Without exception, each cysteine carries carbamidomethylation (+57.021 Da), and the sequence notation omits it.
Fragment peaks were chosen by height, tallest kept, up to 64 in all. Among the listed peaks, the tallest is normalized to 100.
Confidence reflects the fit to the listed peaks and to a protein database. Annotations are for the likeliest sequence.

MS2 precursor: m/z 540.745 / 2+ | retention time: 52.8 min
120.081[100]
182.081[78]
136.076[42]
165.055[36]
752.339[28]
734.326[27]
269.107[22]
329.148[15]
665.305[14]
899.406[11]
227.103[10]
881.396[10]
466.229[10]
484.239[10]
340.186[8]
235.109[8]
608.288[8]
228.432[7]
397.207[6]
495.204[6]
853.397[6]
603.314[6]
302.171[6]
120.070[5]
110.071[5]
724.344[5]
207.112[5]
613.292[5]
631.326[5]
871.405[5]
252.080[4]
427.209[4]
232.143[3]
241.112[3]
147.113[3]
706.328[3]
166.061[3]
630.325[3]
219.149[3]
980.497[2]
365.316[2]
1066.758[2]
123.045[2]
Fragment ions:
110.07  imm. H
120.08  imm. F
136.08  imm. Y
182.08  y1
207.11  SF-CO internal
227.10  PE internal
235.11  SF internal
241.11  a2
269.11  b2
329.15  y2
340.19  PEL internal
397.21  PELG internal
484.24  PELGS internal
495.20  b4
608.29  b5
665.31  b6
724.34  a7
734.33  b7-H2O
752.34  b7
881.40  b8-H2O
899.41  b8
Proposed sequence: MHPELGSFY
Estimated confidence: 0.99
Other possibilities: none close
Modified residues: none | Formula: C50H69N11O14S | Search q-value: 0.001 | Observed mass: 1079.475 Da | Peptide ends: one end was not made by the enzyme | Order not shown by the fragments: M1-H2, P3-E4

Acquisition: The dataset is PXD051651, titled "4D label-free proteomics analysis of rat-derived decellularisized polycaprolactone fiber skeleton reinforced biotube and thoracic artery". organism=Rattus norvegicus. The study profiles the proteins in two decellularized rat-derived scaffolds to judge their capacity to induce vascular regeneration as vascular grafts. It compares a decellularized polycaprolactone fiber skeleton reinforced biotube with decellularized thoracic artery using label-free proteomics. Sample conditions: material: decellularized polycaprolactone fiber reinforced biotube. Enzyme: trypsin. The peptide ions were fragmented by HCD; the mass spectrometer was Orbitrap Fusion.